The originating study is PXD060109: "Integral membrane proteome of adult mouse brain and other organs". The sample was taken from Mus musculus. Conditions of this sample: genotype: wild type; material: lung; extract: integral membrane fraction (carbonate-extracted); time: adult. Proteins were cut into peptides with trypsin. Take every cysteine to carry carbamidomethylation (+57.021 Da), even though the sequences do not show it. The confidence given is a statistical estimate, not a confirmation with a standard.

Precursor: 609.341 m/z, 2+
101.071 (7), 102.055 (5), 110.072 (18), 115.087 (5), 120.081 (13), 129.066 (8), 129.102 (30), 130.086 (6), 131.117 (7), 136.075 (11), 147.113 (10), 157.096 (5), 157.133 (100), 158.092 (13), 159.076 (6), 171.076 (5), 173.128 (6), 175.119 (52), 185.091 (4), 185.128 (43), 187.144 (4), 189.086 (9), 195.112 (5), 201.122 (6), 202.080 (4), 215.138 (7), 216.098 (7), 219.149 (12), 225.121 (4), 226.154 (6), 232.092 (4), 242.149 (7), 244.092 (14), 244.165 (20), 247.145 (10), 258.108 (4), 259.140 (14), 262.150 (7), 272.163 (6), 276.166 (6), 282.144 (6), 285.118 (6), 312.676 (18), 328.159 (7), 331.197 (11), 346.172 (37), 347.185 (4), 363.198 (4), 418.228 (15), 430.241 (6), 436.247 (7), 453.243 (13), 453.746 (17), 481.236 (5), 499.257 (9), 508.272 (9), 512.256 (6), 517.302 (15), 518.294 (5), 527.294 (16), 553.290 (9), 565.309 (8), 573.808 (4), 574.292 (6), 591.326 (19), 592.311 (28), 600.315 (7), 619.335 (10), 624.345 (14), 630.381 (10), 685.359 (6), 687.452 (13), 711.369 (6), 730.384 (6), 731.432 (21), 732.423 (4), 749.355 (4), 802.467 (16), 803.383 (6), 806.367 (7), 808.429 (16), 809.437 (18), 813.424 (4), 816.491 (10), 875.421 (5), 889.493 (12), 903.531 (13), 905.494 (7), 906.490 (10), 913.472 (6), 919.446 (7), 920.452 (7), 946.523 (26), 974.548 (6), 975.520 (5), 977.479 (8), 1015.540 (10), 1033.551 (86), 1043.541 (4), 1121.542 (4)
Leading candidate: ALSGSATLVSSPK, almost certain, 99%
Mods: none | Monoisotopic mass: 1216.6663 Da | Share of listed intensity explained: 40% | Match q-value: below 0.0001 | Organism: Mus musculus
Annotation: 147.113 -> y1 | 244.165 -> y2 | 331.197 -> y3 | 418.228 -> y4 | 517.302 -> y5 | 630.381 -> y6 | 731.432 -> y7 | 802.467 -> y8 | 889.493 -> y9 | 946.523 -> y10 | 1033.551 -> y11 | 185.128 -> b2 | 272.163 -> b3 | 129.102 -> y1-H2O | 130.086 -> y1-NH3 | 226.154 -> y2-H2O | 436.247 -> y9-H2O^2+ | 1015.540 -> y11-H2O | 508.272 -> y11-H2O^2+ | 565.309 -> y12-NH3^2+ | 157.133 -> a2 | 216.098 -> GSA internal | 232.092 -> SGS internal
Looks chimeric with: KYQEQELPPSPPSAPR [z=3] - 175.119 -> y1 | 430.241 -> y4 | 527.294 -> y5 | 624.345 -> y6 | 806.367 -> b6 | 808.429 -> y8 | 919.446 -> b7